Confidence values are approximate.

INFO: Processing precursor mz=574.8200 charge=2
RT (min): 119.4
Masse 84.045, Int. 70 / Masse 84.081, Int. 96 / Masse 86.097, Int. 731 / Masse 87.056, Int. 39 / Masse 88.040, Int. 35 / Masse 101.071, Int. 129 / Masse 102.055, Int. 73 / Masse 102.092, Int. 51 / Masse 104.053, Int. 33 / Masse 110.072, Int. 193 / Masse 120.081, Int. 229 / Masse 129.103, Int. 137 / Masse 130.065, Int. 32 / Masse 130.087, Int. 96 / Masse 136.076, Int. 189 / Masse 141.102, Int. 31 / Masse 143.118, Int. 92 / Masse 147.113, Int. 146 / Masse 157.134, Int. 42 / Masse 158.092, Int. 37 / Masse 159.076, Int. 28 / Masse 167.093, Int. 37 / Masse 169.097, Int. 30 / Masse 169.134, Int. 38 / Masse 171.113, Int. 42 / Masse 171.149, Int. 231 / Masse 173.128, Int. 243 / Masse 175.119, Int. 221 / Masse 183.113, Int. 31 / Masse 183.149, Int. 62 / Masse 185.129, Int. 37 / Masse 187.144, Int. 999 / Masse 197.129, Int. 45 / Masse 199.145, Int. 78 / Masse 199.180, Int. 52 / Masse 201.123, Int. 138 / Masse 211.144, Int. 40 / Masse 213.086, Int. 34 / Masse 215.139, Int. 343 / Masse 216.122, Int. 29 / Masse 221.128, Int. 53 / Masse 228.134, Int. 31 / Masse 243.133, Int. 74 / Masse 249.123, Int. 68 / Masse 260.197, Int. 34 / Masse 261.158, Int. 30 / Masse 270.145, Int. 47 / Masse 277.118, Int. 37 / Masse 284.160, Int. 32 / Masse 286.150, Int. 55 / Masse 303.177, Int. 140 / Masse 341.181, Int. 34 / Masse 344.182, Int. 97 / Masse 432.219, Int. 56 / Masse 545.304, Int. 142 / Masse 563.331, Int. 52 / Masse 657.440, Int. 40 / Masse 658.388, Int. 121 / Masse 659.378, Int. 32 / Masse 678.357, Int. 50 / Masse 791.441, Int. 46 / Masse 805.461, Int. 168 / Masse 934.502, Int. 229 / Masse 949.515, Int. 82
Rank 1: TLEFILEQR [99%]
Modified residues: none; Elemental formula: C52H85N13O16; Calculated monoisotopic mass: 1147.6237 Da; Error: +1.5 ppm; Cleavages seen: 7 of 8; Protein match: Protein arginine methyltransferase NDUFAF7 homolog, mitochondrial (ZK1128.1, Q09644); Position in protein: 403-411; Observed mass: 1147.625 Da
What each peak is:
| m/z | ion |
|---|---|
| 175.119 | y1 |
| 303.177 | y2 |
| 432.219 | y3 |
| 545.304 | y4 |
| 658.388 | y5 |
| 805.461 | y6 |
| 934.502 | y7 |
| 215.139 | b2 |
| 344.182 | b3 |
| 158.092 | y1-NH3 |
| 286.150 | y2-NH3 |
| 197.129 | b2-H2O |
| 187.144 | a2 |
| 243.133 | int LE |
| 249.123 | int EF-CO |
| 261.158 | int FI |
| 277.118 | int EF |
| 84.045 | immonium E-H2O |
| 86.097 | immonium L/I |
| 101.071 | immonium Q |
| 102.055 | immonium E |
| 120.081 | immonium F |

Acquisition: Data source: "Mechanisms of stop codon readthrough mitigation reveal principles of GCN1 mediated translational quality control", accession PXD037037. Species listed for the study: Caenorhabditis elegans and Homo sapiens. Proteins were digested with trypsin. These are HCD spectra acquired on Q Exactive HF.